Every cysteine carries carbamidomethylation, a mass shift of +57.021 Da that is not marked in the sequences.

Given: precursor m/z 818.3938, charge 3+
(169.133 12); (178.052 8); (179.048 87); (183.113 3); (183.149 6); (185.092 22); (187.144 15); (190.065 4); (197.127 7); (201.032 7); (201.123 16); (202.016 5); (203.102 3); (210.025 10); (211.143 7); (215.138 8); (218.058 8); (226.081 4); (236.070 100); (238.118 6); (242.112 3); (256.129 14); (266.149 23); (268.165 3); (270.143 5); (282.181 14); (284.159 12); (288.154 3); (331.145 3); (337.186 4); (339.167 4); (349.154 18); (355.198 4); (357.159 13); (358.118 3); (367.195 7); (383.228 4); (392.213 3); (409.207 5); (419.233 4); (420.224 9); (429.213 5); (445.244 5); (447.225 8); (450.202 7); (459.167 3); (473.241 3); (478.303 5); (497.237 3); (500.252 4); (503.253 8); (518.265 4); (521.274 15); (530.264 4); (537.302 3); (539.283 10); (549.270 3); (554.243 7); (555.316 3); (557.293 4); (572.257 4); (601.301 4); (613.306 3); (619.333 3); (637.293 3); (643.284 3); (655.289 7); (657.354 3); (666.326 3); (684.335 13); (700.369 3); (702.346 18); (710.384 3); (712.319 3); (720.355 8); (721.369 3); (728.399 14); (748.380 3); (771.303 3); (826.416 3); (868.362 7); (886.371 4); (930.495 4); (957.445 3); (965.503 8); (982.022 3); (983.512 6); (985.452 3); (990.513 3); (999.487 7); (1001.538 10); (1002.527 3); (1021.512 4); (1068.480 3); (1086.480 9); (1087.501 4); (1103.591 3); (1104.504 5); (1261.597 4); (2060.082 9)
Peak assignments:
179.05 → y1
236.07 → y2
349.15 → y3
450.20 → y4
549.27 → y5
203.10 → b2
557.29 → b6
720.36 → b7
930.50 → b9
1001.54 → b10
218.06 → y2-H2O
331.15 → y3-H2O
185.09 → b2-H2O
256.13 → b3-H2O
539.28 → b6-H2O
702.35 → b7-H2O
983.51 → b10-H2O
266.15 → int. PSV-H2O
268.17 → int. APV
270.14 → int. TAP
282.18 → int. PLA
284.16 → int. PSV
288.15 → int. SVT
355.20 → int. APSV
357.16 → int. PVC
445.24 → int. YPLA
447.23 → int. PSVY
478.30 → int. PLAPV
Rank 1: TTAPSVYPLAPVCGGTTGSSVTLGC
Posterior probability: 0.90
Lower-ranked matches: none close
Molecular formula: C104H169N27O37S2; Matched intensity: 52%; Termini: one end was not made by the enzyme; Stretches of unproven order: A3-V6, P8-L9, P11-S20

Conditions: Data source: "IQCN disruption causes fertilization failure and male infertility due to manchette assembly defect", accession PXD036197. The sample analysed here came from Mus musculus. Recorded for this sample: strain: C57BL/6J; material: testis; time: 8 weeks of age; extract: calmodulin immunoprecipitation eluate. The digest was prepared with trypsin. For these measurements the instrument was Q Exactive HF. The software merged each recognised isotope cluster into one peak at charge 1.